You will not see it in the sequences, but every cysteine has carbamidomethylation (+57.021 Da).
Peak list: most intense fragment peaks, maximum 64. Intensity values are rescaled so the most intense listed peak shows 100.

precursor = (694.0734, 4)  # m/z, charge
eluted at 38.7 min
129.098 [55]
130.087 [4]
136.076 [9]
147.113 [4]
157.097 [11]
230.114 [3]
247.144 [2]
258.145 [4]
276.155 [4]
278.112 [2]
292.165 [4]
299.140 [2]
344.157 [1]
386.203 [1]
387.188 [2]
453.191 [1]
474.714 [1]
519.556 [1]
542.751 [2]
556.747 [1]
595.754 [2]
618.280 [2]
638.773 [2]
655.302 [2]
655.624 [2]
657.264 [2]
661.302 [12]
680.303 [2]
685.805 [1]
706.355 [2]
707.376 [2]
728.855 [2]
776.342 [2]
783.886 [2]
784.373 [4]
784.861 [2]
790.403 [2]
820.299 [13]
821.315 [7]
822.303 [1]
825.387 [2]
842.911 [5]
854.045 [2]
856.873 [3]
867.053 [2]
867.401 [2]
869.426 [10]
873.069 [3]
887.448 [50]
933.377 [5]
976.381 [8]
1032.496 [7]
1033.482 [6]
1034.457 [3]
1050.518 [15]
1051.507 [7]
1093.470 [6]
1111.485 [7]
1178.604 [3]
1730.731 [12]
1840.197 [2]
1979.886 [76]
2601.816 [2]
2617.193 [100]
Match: GVGSDRCEDITQNYKYPEGSLQEK
Estimated probability: 90%
Other candidates: none in contention
Modified residues: only the fixed ones
Elemental formula: C116H181N33O44S
Mass error: -0.6 ppm
Explained intensity: 51%
Cleavages seen: 10 of 23
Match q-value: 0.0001
Residues whose order the peaks leave open: G1-V2, G3-D9, Q12-Y14, E18-Q22
Assignments: 130.087 [y1-NH3] | 136.076 [imm(Y)] | 147.113 [y1] | 157.097 [b2] | 230.114 [internal-TQ] | 258.145 [y2-H2O] | 276.155 [y2] | 278.112 [internal-NY] | 292.165 [internal-YK] | 344.157 [internal-TQN] | 386.203 [y3-H2O] | 387.188 [y3-NH3] | 595.754 [b11(2+)] | 783.886 [y13-NH3(2+)] | 790.403 [y7] | 842.911 [y14(2+)] | 869.426 [y8-H2O] | 873.069 [y22(3+)] | 887.448 [y8] | 976.381 [b9] | 1032.496 [y9-H2O] | 1033.482 [y9-NH3] | 1050.518 [y9] | 1178.604 [y10] | 2617.193 [y22]

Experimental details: The enzyme used for digestion was trypsin. Data acquired on Q Exactive.